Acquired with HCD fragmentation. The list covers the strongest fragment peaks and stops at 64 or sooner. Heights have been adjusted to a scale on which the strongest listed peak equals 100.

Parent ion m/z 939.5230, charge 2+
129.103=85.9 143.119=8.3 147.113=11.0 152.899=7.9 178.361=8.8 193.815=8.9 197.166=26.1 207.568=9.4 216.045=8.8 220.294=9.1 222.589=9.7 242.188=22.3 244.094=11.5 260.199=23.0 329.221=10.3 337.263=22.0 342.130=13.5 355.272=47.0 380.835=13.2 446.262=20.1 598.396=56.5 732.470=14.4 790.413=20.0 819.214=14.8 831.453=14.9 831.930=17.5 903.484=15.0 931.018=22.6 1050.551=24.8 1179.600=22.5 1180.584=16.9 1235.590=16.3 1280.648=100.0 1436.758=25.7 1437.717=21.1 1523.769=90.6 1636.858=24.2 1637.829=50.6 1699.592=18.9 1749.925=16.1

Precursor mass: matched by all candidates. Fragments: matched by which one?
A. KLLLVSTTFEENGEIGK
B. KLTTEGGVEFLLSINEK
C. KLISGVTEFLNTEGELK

C
b and y ions matched in the spectrum: 7 for A, 4 for B and 13 for C.

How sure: high, 99%
Fragment ions:
* 129.103 = y1-H2O
* 147.113 = y1
* 242.188 = b2
* 260.199 = y2
* 337.263 = b3-H2O
* 355.272 = b3
* 446.262 = y4
* 598.396 = b6
* 903.484 = y8
* 931.018 = precursor-NH3^2+
* 1050.551 = y9
* 1179.600 = y10
* 1280.648 = y11
* 1436.758 = y13
* 1523.769 = y14
* 1636.858 = y15
* 1749.925 = y16